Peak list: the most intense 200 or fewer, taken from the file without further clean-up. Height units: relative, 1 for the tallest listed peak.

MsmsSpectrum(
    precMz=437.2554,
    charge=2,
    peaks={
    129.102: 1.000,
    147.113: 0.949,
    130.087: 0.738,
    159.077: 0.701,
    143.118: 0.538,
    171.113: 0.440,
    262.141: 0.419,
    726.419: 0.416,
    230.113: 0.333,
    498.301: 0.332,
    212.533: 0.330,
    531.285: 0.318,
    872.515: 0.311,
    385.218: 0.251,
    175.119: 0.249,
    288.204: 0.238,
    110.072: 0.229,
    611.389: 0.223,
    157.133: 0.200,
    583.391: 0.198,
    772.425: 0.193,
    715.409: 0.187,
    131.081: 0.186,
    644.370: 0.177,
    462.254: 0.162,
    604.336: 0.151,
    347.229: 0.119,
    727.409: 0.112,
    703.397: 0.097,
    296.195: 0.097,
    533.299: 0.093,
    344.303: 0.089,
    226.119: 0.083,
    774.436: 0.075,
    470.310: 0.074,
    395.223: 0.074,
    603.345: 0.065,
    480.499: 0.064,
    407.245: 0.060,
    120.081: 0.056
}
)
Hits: {"VAVAAN(+0.98)SLK": 0.98}
PTMs: deamidation on N6
Formula: C38H68N10O13
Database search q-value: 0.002
Protein's organism: Bacillus subtilis
Residues the ladder does not order: S7-L8
Identified fragments: 129.102: y1-H2O, 147.113: y1, 130.087: y1-NH3, 143.118: a2, 171.113: b2, 462.254: y4, 604.336: y6, 347.229: y3, 727.409: b8, 703.397: y7, 533.299: y5, 774.436: y8

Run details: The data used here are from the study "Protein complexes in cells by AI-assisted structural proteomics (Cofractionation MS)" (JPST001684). This one is from Bacillus subtilis subsp. subtilis str. 168. Recorded for this sample: strain: 168. The proteins had been digested by trypsin. Instrument = Q Exactive.